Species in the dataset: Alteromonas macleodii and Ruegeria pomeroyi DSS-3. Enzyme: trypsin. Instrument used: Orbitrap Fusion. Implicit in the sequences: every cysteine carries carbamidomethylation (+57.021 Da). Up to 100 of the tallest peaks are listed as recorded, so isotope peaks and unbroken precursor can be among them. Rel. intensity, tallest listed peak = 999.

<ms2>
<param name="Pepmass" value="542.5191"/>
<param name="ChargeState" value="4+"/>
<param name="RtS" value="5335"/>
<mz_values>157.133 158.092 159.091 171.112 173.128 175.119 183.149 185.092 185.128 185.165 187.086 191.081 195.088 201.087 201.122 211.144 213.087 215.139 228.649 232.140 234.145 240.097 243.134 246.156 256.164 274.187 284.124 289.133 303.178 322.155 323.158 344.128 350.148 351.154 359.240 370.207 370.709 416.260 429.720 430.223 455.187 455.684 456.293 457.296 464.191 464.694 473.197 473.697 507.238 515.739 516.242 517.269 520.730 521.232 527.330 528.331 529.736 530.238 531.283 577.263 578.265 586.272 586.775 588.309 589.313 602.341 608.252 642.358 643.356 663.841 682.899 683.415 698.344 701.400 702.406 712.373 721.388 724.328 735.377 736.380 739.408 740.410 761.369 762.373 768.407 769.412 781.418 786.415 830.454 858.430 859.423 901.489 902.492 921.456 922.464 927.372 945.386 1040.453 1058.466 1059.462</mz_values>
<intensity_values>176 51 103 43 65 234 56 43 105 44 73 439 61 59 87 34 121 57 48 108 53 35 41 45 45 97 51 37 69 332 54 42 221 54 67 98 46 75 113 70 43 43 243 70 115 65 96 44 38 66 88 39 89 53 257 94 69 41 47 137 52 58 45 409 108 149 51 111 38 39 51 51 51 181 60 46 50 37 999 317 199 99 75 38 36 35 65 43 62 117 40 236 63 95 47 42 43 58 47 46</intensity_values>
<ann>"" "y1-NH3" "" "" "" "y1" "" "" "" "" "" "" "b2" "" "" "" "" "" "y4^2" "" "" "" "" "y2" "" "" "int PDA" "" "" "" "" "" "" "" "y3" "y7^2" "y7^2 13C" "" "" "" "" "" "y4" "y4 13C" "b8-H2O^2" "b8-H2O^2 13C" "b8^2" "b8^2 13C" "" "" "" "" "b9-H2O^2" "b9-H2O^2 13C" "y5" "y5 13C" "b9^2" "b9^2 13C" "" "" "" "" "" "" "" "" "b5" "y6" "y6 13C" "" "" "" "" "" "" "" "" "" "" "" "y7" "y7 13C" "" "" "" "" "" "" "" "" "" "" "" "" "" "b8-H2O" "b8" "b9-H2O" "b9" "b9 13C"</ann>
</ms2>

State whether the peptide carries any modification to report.
No modifications to list.

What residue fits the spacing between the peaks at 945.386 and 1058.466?
The separation is 113.080, consistent with leucine or isoleucine (L/I) at residue mass 113.084.

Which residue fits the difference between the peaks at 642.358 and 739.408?
The two peaks differ by 97.050; this matches proline (P), residue mass 97.053.

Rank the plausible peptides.
GHEFHYSSILEQPDAPLAR, very strong, 99%

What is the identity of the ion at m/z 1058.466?
The signal at m/z 1058.466 is annotated b9: the first 9 residues (GHEFHYSSI), charge 1+.